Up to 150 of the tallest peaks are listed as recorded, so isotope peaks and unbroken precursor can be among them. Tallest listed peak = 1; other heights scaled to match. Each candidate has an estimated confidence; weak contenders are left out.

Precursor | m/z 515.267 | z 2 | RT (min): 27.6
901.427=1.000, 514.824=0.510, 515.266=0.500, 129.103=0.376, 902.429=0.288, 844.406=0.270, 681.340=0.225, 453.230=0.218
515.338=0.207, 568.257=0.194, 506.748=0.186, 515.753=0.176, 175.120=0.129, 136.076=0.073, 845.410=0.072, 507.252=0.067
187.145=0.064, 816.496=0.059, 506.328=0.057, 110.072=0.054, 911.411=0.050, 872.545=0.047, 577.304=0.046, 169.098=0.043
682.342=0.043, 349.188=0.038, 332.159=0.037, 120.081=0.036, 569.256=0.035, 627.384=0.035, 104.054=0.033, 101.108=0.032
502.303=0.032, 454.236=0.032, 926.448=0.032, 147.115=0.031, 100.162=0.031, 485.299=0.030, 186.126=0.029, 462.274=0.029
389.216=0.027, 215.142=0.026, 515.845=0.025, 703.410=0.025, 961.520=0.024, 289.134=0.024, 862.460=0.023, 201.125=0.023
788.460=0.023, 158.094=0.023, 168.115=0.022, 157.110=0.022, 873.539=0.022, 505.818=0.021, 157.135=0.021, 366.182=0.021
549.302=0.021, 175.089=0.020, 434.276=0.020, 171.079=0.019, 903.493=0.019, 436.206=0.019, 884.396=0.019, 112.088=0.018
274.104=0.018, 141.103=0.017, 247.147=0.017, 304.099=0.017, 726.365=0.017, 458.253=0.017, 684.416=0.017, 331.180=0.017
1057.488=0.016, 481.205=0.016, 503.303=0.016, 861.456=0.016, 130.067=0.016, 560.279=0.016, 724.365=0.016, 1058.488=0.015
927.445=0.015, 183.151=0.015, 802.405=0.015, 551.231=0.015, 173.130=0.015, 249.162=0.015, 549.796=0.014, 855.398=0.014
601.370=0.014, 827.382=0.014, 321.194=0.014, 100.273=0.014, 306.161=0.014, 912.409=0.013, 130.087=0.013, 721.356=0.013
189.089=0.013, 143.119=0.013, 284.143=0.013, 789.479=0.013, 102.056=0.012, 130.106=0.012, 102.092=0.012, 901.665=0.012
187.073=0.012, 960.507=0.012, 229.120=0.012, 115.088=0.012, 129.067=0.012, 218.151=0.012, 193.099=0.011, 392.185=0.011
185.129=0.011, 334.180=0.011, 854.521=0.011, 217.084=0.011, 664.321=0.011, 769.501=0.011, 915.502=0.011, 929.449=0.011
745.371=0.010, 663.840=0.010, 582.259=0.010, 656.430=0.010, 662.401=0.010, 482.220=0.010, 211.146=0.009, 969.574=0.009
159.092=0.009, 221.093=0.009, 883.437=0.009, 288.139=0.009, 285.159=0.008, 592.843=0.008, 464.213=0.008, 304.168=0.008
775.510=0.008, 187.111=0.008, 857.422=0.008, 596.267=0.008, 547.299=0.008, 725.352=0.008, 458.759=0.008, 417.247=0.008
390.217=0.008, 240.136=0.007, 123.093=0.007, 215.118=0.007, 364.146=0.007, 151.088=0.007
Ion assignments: y1 +R (175.120); y2 +M (306.161); y3 +F (453.230); y4 +D (568.257); y5 +L (681.340); y6 +Y (844.406); y7 +G (901.427); b2 +KG (186.126); b3 +Y (349.188); b4 +L (462.274); b5 +D (577.304); b6 +F (724.365); y1-H2O (157.110); y1-NH3 (158.094); y2-NH3 (289.134); y3-NH3 (436.206); y4-NH3 (551.231); y5-NH3 (664.321); y6-NH3 (827.382); y7-NH3 (884.396); b2-H2O (168.115); b2-NH3 (169.098); b3-H2O (331.180); b3-NH3 (332.159); b5-NH3 (560.279); a1 (101.108); a3 (321.194); a4 (434.276); a5 (549.302); prec-NH3²⁺ (506.748); prec²⁺ (515.266); internal GY-CO (193.099); internal LD-CO (201.125); internal GY (221.093); internal LD (229.120); internal GYL (334.180); internal YLD (392.185); Imm-M (104.054); Imm-R-NH3 (112.088); Imm-F (120.081); Imm-Y (136.076); y3+i (454.236); prec-NH3²⁺+i (507.252); y4+i (569.256); y5+i (682.342); y6+i (845.410); y7+i (902.429)
Top candidate: KGYLDFMR [99%]
Modifications: none; Elemental formula: C47H72N12O12S; Calculated mass: 1028.5113 Da; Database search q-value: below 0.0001; Protein match: Translation initiation factor 1A (eif1a, Q6LZM1); Organism: Methanococcus maripaludis; Precursor neutral mass: 1028.519 Da; Order not shown by the fragments: none

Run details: The study covers Nitratidesulfovibrio vulgaris str. Hildenborough and Methanococcus maripaludis S2. Sample details: material: whole cells; medium: CCMA medium, anaerobic, 37 °C; time: stationary phase. Protease: trypsin. Fragmentation by HCD; spectra measured on Orbitrap Exploris 480.